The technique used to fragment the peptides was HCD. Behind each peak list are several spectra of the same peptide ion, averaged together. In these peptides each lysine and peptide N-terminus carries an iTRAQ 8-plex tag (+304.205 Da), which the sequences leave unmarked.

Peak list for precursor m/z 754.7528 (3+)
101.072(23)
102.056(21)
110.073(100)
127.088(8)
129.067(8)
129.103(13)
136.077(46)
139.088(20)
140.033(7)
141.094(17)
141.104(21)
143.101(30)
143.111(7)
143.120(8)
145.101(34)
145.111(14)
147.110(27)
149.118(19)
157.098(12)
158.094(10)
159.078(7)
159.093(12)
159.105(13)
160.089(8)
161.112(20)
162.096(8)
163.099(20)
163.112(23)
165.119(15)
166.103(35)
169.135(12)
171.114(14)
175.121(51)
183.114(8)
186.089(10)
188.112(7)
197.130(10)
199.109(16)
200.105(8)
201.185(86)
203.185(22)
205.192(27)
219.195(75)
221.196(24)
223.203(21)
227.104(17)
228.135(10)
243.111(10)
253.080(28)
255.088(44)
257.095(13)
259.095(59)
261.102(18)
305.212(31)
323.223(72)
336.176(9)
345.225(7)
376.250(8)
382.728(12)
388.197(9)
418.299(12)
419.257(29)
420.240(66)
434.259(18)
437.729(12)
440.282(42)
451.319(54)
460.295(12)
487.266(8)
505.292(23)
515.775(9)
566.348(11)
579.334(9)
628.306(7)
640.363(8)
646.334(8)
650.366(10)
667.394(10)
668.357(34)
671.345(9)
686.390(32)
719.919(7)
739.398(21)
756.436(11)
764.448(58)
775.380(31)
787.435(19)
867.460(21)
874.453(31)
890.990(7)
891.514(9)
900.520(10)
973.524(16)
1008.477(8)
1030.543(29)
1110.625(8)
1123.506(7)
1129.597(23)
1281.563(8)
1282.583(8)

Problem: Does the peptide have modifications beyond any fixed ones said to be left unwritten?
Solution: Negative.

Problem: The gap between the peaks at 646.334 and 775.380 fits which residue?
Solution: Gap 129.046: glutamate (E), residue mass 129.043.

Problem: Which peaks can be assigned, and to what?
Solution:
ion	m/z
b(1)	420.24
y(4)	764.45
y(1)	451.32
y(11)-NH3++	686.39
b(5)	874.45
b(4)	775.38
cleaved tag	305.21
b(7)	1030.54
imm E	102.06
b(6)	973.52
y(4)++	382.73
y(2)	566.35
y(3)	667.39
y(3)-NH3	650.37
b(3)	646.33

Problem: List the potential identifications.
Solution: {"DPEEVVGIGANLPTDK": 0.99}

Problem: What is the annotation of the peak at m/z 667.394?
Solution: The ion at m/z 667.394 is y(3), corresponding to the last 3 residues (TDK), charge 1+.

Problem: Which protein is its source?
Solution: Nicotinate-nucleotide--dimethylbenzimidazole phosphoribosyltransferase (cobT, P36562), residues 195 to 210.